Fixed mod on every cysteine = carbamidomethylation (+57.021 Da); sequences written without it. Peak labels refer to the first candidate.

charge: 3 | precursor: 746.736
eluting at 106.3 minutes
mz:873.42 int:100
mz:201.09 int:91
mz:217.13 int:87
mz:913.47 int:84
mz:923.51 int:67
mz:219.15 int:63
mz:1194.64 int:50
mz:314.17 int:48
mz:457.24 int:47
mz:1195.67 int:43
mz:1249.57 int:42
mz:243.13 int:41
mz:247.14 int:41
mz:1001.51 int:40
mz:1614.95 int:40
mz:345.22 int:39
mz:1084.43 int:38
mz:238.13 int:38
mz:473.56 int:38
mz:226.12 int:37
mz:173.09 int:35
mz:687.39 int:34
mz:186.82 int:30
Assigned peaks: y3 (345.22), y7 (687.39), y9 (913.47), y9^2+ (457.24), y12 (1194.64), b2 (247.14), a2 (219.15), PAG internal (226.12)
Matches:
1. VFFPPAGAEKPALPEVGADGIR - tentative
Neutral mass: 2237.186 Da

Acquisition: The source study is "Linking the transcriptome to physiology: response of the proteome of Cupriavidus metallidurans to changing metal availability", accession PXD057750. Organism: Cupriavidus metallidurans CH34. Sample details: medium: Tris-buffered mineral salt medium with sodium gluconate. The peptides result from digestion with trypsin. MS2 spectra: HCD, acquired on Orbitrap Exploris 480.